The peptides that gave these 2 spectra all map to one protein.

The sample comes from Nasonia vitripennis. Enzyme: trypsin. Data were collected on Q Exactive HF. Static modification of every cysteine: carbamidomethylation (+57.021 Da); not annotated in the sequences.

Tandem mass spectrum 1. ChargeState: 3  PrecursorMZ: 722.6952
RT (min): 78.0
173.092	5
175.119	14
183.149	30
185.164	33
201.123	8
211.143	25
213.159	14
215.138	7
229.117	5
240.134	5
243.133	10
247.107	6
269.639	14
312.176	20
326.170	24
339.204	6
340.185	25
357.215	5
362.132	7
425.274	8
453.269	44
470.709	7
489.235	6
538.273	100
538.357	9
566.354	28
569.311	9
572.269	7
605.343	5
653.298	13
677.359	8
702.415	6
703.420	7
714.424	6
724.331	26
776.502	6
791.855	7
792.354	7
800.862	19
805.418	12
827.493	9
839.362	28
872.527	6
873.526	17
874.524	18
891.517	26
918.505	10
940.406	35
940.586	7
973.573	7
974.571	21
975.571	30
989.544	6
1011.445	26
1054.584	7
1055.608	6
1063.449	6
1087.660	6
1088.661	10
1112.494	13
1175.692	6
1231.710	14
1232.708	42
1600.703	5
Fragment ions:
y1	175.119
y2	312.176
y4	538.273
y4^2	269.639
y5	653.298
y6	724.331
y7	839.362
y8	940.406
y8^2	470.709
y9	1011.445
y10	1112.494
y14^2	800.862
b2	211.143
b4	453.269
b5	566.354
b8	891.517
b9	1054.584
y14-H2O^2	791.855
y14-NH3^2	792.354
a2	183.149
a4	425.274
a5	538.357
internal-TA	173.092
internal-LD-CO	201.123
internal-IE-CO	215.138
internal-LD	229.117
internal-IE	243.133
internal-PLD	326.170
internal-PIE	340.185
internal-PLDY	489.235
Rank 1: LPIEIPLDYTATDADPEHR, 0.98

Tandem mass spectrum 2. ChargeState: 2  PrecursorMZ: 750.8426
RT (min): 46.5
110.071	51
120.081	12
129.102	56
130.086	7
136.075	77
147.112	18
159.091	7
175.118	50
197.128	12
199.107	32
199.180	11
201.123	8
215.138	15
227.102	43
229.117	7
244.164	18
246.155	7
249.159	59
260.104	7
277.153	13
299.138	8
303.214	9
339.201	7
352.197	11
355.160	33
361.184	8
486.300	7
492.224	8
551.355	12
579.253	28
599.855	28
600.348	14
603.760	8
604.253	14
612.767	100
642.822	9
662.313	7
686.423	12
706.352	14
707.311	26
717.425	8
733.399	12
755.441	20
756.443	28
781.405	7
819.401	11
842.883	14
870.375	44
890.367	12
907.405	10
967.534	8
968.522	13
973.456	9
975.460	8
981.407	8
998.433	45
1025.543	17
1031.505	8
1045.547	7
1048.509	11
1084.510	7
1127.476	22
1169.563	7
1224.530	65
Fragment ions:
y1	175.118
y3	361.184
y4	492.224
y5	579.253
y6	707.311
y7	870.375
y8	998.433
y9	1127.476
y10	1224.530
y10^2	612.767
b2	277.153
y8-NH3	981.407
y10-H2O^2	603.760
y10-NH3^2	604.253
a2	249.159
internal-PE-CO	199.107
internal-PE	227.102
internal-PEQ	355.160
imm(Y)	136.075
Rank 1: YLPEQYQSMADR, 0.99

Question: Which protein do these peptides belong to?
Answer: Tyrosinase copper-binding domain-containing protein (100116823, A0A7M6UVN2).

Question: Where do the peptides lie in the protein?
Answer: YLPEQYQSMADR (33-44), LPIEIPLDYTATDADPEHR (174-192).

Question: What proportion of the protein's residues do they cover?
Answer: 4% of the protein: 31 of 691 residues.